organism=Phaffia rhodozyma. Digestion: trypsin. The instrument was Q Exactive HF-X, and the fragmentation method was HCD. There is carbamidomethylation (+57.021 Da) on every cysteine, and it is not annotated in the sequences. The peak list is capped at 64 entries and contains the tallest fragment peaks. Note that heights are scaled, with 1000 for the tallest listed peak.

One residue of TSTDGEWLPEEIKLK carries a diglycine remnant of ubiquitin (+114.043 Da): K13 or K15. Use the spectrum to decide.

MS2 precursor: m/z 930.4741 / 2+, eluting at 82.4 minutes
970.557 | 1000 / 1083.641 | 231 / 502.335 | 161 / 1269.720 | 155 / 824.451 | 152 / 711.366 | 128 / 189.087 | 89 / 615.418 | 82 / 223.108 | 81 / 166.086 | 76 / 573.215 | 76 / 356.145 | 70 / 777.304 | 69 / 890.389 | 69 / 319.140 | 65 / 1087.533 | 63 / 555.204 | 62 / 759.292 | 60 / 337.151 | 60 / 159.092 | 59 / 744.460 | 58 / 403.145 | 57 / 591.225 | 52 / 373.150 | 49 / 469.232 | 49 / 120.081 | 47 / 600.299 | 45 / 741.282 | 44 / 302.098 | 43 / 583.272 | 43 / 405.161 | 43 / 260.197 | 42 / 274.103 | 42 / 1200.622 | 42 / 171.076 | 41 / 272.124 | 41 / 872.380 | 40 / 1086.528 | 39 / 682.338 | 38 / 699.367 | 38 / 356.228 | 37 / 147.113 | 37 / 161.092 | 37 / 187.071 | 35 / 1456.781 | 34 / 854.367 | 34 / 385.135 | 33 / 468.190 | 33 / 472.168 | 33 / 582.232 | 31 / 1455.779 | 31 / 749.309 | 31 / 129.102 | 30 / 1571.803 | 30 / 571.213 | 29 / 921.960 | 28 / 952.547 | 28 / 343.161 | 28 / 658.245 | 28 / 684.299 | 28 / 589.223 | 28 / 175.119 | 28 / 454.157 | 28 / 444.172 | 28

The peptide is TSTDGEWLPEEIK(gg)LK; the site is K13. There is a fit between y1 at 147.113 and y2 at 260.197 and K13, and none between y1 at 147.113 and y2 at 260.197 and K15.

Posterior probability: 99%
Fragment matches: [(129.102, "y1-H2O"), (147.113, "y1"), (159.092, "immonium W"), (161.092, "a2"), (171.076, "b2-H2O"), (187.071, "int(GE)"), (189.087, "b2"), (260.197, "y2"), (272.124, "b3-H2O"), (274.103, "int(TDG)"), (302.098, "int(DGE)"), (356.145, "int(PEE)"), (356.228, "int(IK(gg))"), (373.150, "int(GEW)"), (403.145, "int(TDGE)"), (405.161, "b4"), (444.172, "b5-H2O"), (469.232, "int(LPEE)"), (502.335, "y3"), (573.215, "b6-H2O"), (591.225, "b6"), (615.418, "y4"), (711.366, "int(PEEIK(gg))"), (744.460, "y5"), (749.309, "a7"), (759.292, "b7-H2O"), (777.304, "b7"), (824.451, "int(PEEIK(gg)L)"), (872.380, "b8-H2O"), (890.389, "b8"), (921.960, "p-NH3++"), (952.547, "y7-H2O"), (970.557, "y7"), (1083.641, "y8"), (1269.720, "y9"), (1455.779, "y11"), (1456.781, "y11 13C")]